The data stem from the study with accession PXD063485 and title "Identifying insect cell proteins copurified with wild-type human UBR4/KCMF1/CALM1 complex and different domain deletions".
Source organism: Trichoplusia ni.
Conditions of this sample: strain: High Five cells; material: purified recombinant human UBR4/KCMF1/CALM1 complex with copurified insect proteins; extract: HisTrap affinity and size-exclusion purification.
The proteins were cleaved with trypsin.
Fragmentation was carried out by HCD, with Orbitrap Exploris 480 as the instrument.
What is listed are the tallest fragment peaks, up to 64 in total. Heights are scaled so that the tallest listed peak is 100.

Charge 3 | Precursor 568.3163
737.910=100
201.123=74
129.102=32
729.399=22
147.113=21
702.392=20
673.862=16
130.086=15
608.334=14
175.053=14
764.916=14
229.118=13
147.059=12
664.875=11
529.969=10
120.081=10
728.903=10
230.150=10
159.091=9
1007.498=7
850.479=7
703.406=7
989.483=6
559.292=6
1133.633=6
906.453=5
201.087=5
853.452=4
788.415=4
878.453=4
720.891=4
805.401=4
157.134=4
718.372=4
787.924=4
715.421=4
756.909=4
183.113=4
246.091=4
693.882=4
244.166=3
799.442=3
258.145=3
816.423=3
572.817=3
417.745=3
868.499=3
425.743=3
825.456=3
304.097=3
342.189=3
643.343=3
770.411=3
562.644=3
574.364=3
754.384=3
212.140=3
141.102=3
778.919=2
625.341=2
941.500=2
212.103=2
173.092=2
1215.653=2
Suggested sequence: DLANRPSVFERLGTK - 90%
Modified residues: none | Formula: C74H123N23O23 | Calculated mass: 1701.9162 Da | Bond coverage: 10 of 14 | Organism: Trichoplusia ni | Residues the ladder does not order: N4-R5, P6-S7, L12-T14
Marked peaks:
* 737.910 = y13^2+
* 201.123 = a2
* 129.102 = y1-H2O
* 729.399 = y13-NH3^2+
* 147.113 = y1
* 702.392 = y12^2+
* 130.086 = y1-NH3
* 229.118 = b2
* 529.969 = y14^3+
* 120.081 = imm. F
* 728.903 = y13-H2O^2+
* 230.150 = y2-H2O
* 850.479 = y7
* 703.406 = y6
* 1133.633 = y10
* 853.452 = b8
* 693.882 = y12-NH3^2+
* 425.743 = y7^2+
* 825.456 = a8
* 342.189 = internal-ANR
* 643.343 = b11^2+
* 562.644 = prec-NH3^3+
* 574.364 = y5
* 754.384 = b7
* 778.919 = b14^2+